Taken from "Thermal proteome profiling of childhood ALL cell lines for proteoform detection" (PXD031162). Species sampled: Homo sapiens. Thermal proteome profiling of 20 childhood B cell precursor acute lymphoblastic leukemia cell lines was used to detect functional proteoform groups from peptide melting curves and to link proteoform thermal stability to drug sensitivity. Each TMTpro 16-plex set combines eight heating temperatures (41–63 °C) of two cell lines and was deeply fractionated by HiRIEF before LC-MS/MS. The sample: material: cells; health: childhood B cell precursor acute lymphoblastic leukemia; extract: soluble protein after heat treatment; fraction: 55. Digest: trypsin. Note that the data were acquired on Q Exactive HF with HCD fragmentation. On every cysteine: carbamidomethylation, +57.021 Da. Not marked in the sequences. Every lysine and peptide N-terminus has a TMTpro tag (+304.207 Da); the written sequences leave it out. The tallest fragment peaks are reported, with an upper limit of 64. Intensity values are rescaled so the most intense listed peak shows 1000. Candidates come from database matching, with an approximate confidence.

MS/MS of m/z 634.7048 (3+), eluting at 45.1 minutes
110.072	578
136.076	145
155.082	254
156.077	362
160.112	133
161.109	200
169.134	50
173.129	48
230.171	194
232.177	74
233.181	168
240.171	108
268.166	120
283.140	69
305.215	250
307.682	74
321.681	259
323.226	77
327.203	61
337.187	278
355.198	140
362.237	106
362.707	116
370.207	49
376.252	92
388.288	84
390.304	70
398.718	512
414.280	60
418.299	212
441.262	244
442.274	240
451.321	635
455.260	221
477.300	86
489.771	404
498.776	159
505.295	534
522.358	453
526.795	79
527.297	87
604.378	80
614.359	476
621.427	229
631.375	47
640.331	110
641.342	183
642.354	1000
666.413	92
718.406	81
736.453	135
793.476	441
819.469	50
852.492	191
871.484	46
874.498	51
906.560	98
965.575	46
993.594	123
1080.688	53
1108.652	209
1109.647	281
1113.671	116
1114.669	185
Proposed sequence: GE(me)HPGLSIGDVAK (probable)
Molecular formula: C72[13C]14H142N18[15N]4O25
Calculated mass: 1901.0868 Da
Mass error: +3.1 ppm
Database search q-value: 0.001
Residues the ladder does not order: none
Fragment matches:
y1+	451.321
y2+	522.358
y3+	621.427
y4+	736.453
y5+	793.476
y6+	906.560
y7+	993.594
b1+	362.237
b2+	505.295
b3+	642.354
b3++	321.681
b4++	370.207
b5++	398.718
b6++	455.260
b7++	498.776
b10++	641.342
b7-H2O++	489.771
a2+	477.300
a3+	614.359
int. PG	155.082
int. PGL	268.166
int. PGLS	355.198
imm. H	110.072
tag ion	305.215